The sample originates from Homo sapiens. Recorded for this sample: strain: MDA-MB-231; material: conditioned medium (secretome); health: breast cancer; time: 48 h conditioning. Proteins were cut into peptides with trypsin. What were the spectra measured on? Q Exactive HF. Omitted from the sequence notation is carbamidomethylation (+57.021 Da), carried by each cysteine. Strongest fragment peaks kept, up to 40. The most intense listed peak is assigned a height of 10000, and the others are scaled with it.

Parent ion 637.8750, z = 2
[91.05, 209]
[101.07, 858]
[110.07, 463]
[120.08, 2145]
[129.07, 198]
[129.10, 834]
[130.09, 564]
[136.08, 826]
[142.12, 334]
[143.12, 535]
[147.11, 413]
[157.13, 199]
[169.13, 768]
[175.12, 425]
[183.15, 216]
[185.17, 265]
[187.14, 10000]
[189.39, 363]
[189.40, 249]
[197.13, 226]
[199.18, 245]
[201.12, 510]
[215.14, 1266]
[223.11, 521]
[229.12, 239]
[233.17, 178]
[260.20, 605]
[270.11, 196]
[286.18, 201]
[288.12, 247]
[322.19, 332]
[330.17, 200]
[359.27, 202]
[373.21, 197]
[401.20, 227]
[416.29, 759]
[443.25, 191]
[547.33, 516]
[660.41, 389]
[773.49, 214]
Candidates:
#1 TLATDILMGVLK | confident, 99%
PTMs: none
Calculated mass: 1273.7316 Da
Mass error: +3.0 ppm
Share of listed intensity explained: 65%
Backbone bonds with an ion: 9 of 11
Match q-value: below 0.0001
Protein's organism: Homo sapiens
Measured neutral mass: 1273.735 Da
Ions assigned:
129.10 y1-H2O
130.09 y1-NH3
147.11 y1
187.14 a2
197.13 b2-H2O
201.12 int. DI-CO
215.14 b2
229.12 int. DI
260.20 y2
270.11 int. ATD-H2O
286.18 b3
288.12 int. ATD
330.17 int. TDI
359.27 y3
401.20 int. LATD
416.29 y4
443.25 int. TDIL
547.33 y5
660.41 y6
773.49 y7